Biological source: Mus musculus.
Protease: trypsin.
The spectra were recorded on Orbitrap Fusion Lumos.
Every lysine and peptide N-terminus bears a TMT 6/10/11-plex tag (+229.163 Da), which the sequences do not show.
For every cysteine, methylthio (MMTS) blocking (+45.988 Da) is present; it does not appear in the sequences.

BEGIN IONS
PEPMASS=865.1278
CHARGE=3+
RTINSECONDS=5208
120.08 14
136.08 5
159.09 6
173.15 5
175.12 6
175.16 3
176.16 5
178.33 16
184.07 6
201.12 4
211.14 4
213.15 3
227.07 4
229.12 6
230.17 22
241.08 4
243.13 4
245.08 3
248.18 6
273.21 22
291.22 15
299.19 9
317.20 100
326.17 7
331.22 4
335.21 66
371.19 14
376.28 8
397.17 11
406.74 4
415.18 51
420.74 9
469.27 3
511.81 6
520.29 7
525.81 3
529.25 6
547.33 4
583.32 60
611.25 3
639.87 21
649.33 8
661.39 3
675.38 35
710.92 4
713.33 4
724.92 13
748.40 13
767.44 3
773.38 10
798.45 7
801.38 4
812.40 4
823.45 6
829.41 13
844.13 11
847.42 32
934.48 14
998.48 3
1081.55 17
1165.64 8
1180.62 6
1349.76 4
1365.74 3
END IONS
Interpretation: DRPIEPLDLAVFWVEYVM(+15.99)R
Match confidence: 0.99
Formula: C118[13C]4H186N27[15N]O32S | Mass error: +0.1 ppm | Share of listed intensity explained: 54% | Backbone bonds with an ion: 11 of 18 | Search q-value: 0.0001 | Observed mass: 2592.362 Da | Order taken from the database: D1-E5, E15-M18
Fragment assignments:
175.12,y1
713.33,y5
812.40,y6
998.48,y7
420.74,b5++
469.27,b6++
525.81,b7++
1165.64,b8
583.32,b8++
639.87,b9++
1349.76,b10
675.38,b10++
724.92,b11++
798.45,b12++
520.29,y4-CH4SO
748.40,y6-CH4SO
934.48,y7-CH4SO
1081.55,y8-CH4SO
1180.62,y9-CH4SO
649.33,y10-H2O++
823.45,b5-NH3
317.20,a1
201.12,internal LD-CO
211.14,internal PI
229.12,internal LD
243.13,internal IE
326.17,internal PLD
120.08,immonium F
136.08,immonium Y
159.09,immonium W
230.17,cleaved tag